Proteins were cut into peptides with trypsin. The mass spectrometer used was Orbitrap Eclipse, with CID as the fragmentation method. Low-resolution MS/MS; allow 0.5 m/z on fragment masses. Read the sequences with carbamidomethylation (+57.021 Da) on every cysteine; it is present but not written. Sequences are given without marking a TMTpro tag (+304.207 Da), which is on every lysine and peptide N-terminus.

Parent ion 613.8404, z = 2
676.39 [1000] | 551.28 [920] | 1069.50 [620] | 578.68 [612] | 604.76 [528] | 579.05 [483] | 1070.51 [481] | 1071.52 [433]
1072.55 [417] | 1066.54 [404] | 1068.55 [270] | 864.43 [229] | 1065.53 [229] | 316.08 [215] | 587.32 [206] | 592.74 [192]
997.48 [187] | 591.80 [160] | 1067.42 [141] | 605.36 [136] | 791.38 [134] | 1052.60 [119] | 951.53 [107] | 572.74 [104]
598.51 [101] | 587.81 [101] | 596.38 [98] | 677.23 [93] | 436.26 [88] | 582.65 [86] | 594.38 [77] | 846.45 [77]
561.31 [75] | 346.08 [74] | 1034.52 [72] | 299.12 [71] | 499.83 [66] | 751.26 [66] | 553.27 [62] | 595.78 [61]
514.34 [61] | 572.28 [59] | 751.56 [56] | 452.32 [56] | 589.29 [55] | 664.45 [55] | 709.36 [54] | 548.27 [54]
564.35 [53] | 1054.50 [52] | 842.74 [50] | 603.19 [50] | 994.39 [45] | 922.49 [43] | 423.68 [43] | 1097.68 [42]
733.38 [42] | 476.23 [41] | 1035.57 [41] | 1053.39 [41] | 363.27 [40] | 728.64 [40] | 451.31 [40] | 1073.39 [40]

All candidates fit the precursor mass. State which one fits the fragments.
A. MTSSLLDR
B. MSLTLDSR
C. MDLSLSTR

C. Matching the b and y ions to the spectrum gives 5 for A, 4 for B and 11 for C.

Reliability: near certain, 99%
Peaks accounted for: 676.39 -> y6, 551.28 -> b2, 604.76 -> parent-H2O 2+, 864.43 -> b5, 791.38 -> y7, 1052.60 -> b7, 951.53 -> b6, 677.23 -> y6 isotope, 436.26 -> b1, 846.45 -> b5-H2O, 346.08 -> y3-NH3, 1034.52 -> b7-H2O, 751.26 -> b4, 664.45 -> b3, 733.38 -> b4-H2O, 476.23 -> y4, 1035.57 -> b7-H2O isotope, 363.27 -> y3